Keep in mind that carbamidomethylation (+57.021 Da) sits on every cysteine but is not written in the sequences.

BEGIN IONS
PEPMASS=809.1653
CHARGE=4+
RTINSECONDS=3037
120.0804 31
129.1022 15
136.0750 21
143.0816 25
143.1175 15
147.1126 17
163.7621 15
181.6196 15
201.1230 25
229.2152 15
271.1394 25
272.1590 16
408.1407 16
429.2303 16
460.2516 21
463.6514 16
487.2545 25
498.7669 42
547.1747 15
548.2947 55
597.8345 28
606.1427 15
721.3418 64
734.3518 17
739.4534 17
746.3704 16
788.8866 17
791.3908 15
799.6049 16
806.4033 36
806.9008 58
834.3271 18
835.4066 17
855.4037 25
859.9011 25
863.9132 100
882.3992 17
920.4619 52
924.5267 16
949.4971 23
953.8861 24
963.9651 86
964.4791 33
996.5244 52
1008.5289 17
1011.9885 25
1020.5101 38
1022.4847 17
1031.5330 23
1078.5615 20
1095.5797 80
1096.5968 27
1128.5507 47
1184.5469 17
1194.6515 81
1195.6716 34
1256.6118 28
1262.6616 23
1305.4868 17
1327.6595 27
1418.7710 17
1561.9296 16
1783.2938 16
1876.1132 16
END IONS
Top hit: AAQANVRIGDVVLSIDGINAQGMTHLEAQNK
Probability: 0.90
Elemental formula: C136H229N43O46S; Theoretical neutral mass: 3232.6623 Da; Precursor error: -9.3 ppm; Explained intensity: 59%; Protein match: PDZ and LIM domain protein 5 (PDLIM5, Q96HC4); Residues: 39-69; Measured neutral mass: 3232.632 Da; Order not shown by the fragments: A4-D10, G17-I18, G22-E27, A28-N30
Peak annotations: 129.1022 y1-H2O, 143.0816 b2, 147.1126 y1, 201.1230 int. LS, 271.1394 b3, 460.2516 y4, 498.7669 b10^2+, 548.2947 b11^2+, 597.8345 b12^2+, 721.3418 y13^2+, 806.4033 y15^2+, 806.9008 y15^2+ isotope, 855.4037 y16-NH3^2+, 863.9132 y16^2+, 920.4619 y17^2+, 963.9651 y18^2+, 996.5244 b10, 1011.9885 y19-NH3^2+, 1020.5101 y19^2+, 1078.5615 b11-NH3, 1095.5797 b11, 1128.5507 y10, 1194.6515 b12, 1256.6118 y11, 1327.6595 y12

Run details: Sample source (organism): Homo sapiens. Digestion: trypsin. Note that fragmentation was by HCD.